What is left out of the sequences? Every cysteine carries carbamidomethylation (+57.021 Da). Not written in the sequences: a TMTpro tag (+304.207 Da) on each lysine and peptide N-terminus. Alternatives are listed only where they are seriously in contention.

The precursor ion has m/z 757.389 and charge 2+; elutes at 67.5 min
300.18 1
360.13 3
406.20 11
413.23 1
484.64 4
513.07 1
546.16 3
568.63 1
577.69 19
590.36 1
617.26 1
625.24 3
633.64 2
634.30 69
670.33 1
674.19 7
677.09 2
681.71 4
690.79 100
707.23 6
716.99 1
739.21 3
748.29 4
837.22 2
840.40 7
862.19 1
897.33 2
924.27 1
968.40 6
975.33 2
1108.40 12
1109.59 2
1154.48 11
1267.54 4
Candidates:
* TPSSYGAGELLD (firm, 99%)
Modified residues: only the fixed ones | Elemental formula: C60[13C]7H105N13[15N]2O24 | Monoisotopic mass: 1512.7632 Da | Bond coverage: 7 of 11 | Organism: Homo sapiens | Observed mass: 1512.763 Da | Peptide ends: one end was not made by the enzyme | Stretches of unproven order: P2-S4, G8-E9, L11-D12
Fragment ions:
* 360.13 = y3
* 406.20 = b1
* 546.16 = y5
* 674.19 = y7
* 748.29 = prec-H2O 2+
* 837.22 = y8
* 840.40 = b5
* 897.33 = b6
* 968.40 = b7
* 1108.40 = y11
* 1109.59 = y11 iso1
* 1154.48 = b9
* 1267.54 = b10

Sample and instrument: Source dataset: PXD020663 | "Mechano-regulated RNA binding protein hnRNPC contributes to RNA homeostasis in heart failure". Sample organism: Homo sapiens. Proteins were subjected to digestion with trypsin. The peptide ions were fragmented by CID; the mass spectrometer was Orbitrap Fusion Lumos. The fragment scans are low resolution (about ±0.5 m/z).